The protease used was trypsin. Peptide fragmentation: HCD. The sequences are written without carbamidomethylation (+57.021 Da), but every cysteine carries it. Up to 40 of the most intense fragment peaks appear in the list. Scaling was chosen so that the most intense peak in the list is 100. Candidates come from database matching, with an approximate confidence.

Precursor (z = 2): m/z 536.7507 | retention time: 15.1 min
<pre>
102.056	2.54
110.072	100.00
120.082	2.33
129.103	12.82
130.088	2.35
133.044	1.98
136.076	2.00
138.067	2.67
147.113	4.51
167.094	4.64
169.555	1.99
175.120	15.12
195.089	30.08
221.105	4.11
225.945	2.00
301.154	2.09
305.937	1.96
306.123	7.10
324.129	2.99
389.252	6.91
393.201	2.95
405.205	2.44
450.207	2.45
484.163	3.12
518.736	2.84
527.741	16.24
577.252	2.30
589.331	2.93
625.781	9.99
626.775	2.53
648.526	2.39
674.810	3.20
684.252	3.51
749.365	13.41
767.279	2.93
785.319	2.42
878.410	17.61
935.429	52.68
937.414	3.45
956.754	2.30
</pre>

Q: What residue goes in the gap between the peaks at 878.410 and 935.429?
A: The distance between the peaks is 57.019, which fits the residue mass of glycine (G), 57.021.

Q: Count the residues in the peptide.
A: 9 residues in total.

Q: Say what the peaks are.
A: 102.056 [imm(E)], 110.072 [imm(H)], 133.044 [imm(C(cam))], 167.094 [a2], 175.120 [y1], 195.089 [b2], 306.123 [b3-H2O], 324.129 [b3], 389.252 [y3], 484.163 [b4], 527.741 [prec-H2O²⁺], 589.331 [y5], 684.252 [b6], 749.365 [y6], 767.279 [b7-H2O], 878.410 [y7], 935.429 [y8]

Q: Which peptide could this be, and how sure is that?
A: {"HGECAQ[Deamidated]TIR": 0.99}

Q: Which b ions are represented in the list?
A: b2, b3, b4 and b6.